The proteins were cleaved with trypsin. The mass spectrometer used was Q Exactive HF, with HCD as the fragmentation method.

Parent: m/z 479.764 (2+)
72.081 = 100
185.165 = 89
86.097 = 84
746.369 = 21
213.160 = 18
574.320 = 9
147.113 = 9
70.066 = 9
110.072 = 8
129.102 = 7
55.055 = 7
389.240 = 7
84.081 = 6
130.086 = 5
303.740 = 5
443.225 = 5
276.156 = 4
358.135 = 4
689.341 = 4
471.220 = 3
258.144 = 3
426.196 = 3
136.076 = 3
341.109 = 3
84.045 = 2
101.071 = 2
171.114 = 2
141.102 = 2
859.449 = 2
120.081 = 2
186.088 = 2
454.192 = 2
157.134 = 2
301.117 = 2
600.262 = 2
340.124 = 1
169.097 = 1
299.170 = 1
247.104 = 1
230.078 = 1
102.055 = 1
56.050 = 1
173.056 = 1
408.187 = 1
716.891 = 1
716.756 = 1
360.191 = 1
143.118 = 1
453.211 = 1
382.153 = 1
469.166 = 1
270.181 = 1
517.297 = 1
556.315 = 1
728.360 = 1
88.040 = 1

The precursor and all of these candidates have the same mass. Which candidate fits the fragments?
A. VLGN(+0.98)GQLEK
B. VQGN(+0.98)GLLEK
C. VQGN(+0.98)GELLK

VLGN(+0.98)GQLEK, option A. Ion matches (b and y): 10 for A, 4 for B and 2 for C.

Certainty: confident
Annotation: {"imm(V)": 72.081, "imm(E-18)": 84.045, "imm(K-17)": 84.081, "imm(L/I)": 86.097, "imm(Q)": 101.071, "imm(E)": 102.055, "y1-18": 129.102, "y1-17": 130.086, "internal LG-28": 143.118, "y1": 147.113, "internal LG": 171.114, "internal GN(+0.98)": 173.056, "a2": 185.165, "internal GQ": 186.088, "b2": 213.160, "internal GN(+0.98)G": 230.078, "y2-18": 258.144, "b3": 270.181, "y2": 276.156, "internal GQL": 299.170, "internal N(+0.98)GQ": 301.117, "internal GN(+0.98)GQ": 358.135, "y3": 389.240, "y4": 517.297, "y5": 574.320, "y6": 689.341, "y7-18": 728.360, "y7": 746.369, "y8": 859.449}